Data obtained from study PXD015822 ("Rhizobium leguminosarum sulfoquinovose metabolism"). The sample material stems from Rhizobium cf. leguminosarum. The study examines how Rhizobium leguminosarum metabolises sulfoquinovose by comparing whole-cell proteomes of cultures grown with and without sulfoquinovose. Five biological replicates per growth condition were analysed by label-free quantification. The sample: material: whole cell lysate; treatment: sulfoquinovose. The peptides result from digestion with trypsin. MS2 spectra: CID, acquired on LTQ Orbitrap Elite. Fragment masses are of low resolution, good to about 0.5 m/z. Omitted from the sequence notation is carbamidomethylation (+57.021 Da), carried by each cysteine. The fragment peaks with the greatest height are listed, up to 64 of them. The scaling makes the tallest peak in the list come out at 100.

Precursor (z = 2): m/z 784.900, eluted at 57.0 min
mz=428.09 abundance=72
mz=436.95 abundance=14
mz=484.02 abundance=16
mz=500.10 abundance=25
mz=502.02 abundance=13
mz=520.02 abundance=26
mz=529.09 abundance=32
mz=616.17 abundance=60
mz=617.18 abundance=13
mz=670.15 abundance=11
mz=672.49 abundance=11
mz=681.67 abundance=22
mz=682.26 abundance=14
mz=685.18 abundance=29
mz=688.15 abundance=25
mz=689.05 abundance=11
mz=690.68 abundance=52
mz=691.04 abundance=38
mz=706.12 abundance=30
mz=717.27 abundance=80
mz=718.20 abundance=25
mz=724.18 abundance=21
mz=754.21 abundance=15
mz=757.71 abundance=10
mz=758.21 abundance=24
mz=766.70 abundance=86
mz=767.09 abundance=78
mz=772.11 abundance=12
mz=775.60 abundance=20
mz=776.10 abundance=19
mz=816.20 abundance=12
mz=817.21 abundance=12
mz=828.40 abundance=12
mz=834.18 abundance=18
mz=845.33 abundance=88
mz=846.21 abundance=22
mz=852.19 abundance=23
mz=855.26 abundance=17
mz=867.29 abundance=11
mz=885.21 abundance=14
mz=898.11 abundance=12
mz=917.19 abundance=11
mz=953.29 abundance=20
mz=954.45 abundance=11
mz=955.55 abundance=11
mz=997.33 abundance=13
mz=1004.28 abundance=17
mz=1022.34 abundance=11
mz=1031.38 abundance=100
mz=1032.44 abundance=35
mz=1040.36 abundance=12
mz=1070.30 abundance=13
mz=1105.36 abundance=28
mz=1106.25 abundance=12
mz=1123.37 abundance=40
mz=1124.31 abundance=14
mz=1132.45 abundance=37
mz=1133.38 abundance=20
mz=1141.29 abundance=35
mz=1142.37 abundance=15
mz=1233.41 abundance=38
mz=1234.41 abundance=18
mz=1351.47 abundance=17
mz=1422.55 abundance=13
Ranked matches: {"TSFTTWQTSTPIAK": "high, 99%"}
Modified residues: none
Molecular formula: C71H109N17O23
Calculated monoisotopic mass: 1567.7882 Da
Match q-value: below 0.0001
Peak annotations:
mz,ion
1031.38,y(9)
845.33,y(8)
717.27,y(7)
428.09,y(4)
616.17,y(6)
690.68,y(12)(2+)
1123.37,b(10)-H2O
1233.41,y(11)
1132.45,y(10)
1141.29,b(10)
1032.44,y(9) iso1
529.09,y(5)
706.12,b(6)-H2O
520.02,b(5)-H2O
718.20,y(7) iso1
852.19,b(7)
846.21,y(8) iso1
724.18,b(6)
775.60,precursor-H2O(2+)
1133.38,y(10) iso1
953.29,b(8)
834.18,b(7)-H2O
1234.41,y(11) iso1
1351.47,b(12)
1142.37,b(10) iso1
436.95,b(4)
1422.55,b(13)
1040.36,b(9)
1022.34,b(9)-H2O
954.45,b(8) iso1